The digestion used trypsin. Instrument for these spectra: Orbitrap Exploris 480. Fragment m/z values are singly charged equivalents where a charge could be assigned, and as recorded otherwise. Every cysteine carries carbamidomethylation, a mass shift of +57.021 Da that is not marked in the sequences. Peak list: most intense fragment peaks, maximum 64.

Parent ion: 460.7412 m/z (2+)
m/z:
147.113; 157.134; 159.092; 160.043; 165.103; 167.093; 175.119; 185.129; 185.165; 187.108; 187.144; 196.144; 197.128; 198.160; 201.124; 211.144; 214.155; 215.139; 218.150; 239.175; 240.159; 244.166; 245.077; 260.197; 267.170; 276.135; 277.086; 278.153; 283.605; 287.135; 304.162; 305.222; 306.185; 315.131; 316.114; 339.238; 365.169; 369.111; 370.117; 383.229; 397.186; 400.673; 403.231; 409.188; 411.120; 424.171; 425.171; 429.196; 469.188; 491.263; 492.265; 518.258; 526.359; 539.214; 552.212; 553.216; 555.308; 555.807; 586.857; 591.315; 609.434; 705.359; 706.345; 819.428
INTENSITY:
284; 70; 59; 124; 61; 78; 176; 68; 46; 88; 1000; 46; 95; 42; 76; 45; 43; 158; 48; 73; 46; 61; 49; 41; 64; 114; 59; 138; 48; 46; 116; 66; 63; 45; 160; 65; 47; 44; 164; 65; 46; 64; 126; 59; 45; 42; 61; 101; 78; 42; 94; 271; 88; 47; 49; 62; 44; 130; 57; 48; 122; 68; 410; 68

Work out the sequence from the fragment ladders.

Precursor m/z 460.7412 at 2+ works out to 919.468 Da neutral mass.

In the y series, reading runs from the C-terminus and begins at water plus a proton (19.018):
y1 147.113: +128.095 = K
y2 278.153: +131.040 = M
y? 591.315: +313.162 = a gap (residues unknown)
y? 706.345: +115.030 = D
y? 819.428: +113.083 = L/I
Remainder from the last y ion to MH+: 101.05 = T

Combined: TLD[313.162]MK. These steps give only the mass of each gap. Read L as L or I.

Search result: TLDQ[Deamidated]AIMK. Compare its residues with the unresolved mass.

313.162 Da is Q[Deamidated]AI, whose residues add up to 313.164.
The peptide's calculated mass is 919.468 Da.

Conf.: fairly high
Peak identities: [(147.113, "y1"), (278.153, "y2"), (591.315, "y5"), (706.345, "y6"), (819.428, "y7"), (215.139, "b2"), (197.128, "b2-H2O"), (187.144, "a2"), (316.114, "internal DQ[Deamidated]A"), (429.196, "internal LDQ[Deamidated]A")]